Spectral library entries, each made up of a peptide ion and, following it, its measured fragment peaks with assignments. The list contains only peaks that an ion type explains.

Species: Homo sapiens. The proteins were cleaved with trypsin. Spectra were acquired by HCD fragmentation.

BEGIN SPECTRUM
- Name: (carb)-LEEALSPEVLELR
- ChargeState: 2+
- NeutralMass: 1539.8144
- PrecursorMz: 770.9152
Product m/z;Abundance [%];assignment
129.10;35;a(1)
157.10;44;b(1)
175.12;19;y(1)
201.12;12;internal-LS
215.14;11;internal-LE-CO
229.12;5;internal-EV
243.13;13;internal-LE
259.09;24;internal-EE
286.14;46;b(2)
288.20;17;y(2)
312.12;6;internal-EEA-H2O
326.17;7;internal-PEV
330.13;19;internal-EEA
413.21;7;internal-SPEV
415.18;64;b(3)
443.21;7;internal-EEAL
486.22;29;b(4)
530.33;10;y(4)
629.39;19;y(5)
855.49;98;y(7)
942.53;100;y(8)
1037.61;13;y(9)-H2O
1055.61;51;y(9)
1108.64;13;y(10)-H2O
1126.65;45;y(10)
1237.68;7;y(11)-H2O
1255.69;11;y(11)
1384.74;8;y(12)
END SPECTRUM
ID confidence: 99%

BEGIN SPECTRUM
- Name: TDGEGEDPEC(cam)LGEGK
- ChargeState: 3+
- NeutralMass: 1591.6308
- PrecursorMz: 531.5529
Product m/z;Abundance [%];assignment
102.06;67;imm. E
129.10;71;y(1)-H2O
133.04;31;imm. C(cam)
147.11;24;y(1)
159.08;19;internal-GE-CO
187.07;51;internal-GE
189.09;20;a(2)
199.11;23;internal-PE-CO
204.13;74;y(2)
213.09;17;internal-DP
217.08;51;b(2)
227.10;48;internal-PE
244.09;18;internal-GEG
302.10;25;internal-DGE
390.20;84;y(4)
403.15;21;b(4)
436.20;28;y(8)-H2O^2
445.21;95;y(8)^2
503.28;53;y(5)
663.31;100;y(6)
686.22;22;b(7)-H2O
704.24;46;b(7)
774.35;21;y(7)-H2O
792.36;33;y(7)
889.41;38;y(8)
END SPECTRUM
ID confidence: 99%

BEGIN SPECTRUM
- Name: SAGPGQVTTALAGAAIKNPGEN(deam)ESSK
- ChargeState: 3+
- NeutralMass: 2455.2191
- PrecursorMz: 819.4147
Product m/z;Abundance [%];assignment
101.07;19;imm. Q
127.09;19;internal-GP-CO
129.10;66;y(1)-H2O
131.08;18;a(2)
147.11;16;y(1)
155.08;25;internal-GP
159.08;21;b(2)
283.14;39;internal-PGQ
340.16;25;internal-GPGQ
382.21;12;internal-PGQV
701.84;12;y(14)^2
737.36;11;y(15)^2
747.72;38;y(23)^3
766.72;30;y(24)^3
793.90;11;y(16)^2
829.42;17;y(17)^2
848.36;41;y(8)
879.94;23;y(18)^2
930.47;100;y(19)^2
962.40;36;y(9)
980.00;62;y(20)^2
1044.02;12;y(21)^2
1072.54;24;y(22)^2
1090.49;24;y(10)
1274.61;13;y(12)
1402.67;13;y(14)
END SPECTRUM
ID confidence: 98%

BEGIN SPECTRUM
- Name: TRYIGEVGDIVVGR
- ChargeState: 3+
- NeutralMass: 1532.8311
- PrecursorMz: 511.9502
Product m/z;Abundance [%];assignment
136.08;23;imm. Y
175.12;25;y(1)
201.12;21;internal-EV-CO
229.12;7;internal-EV
232.14;15;y(2)
331.21;59;y(3)
430.28;100;y(4)
534.30;14;b(4)
543.36;39;y(5)
591.32;6;b(5)
658.39;22;y(6)
692.37;14;a(6)
715.41;65;y(7)
720.36;85;b(6)
819.44;7;b(7)
991.48;70;b(9)
1104.56;7;b(10)
END SPECTRUM
ID confidence: 99%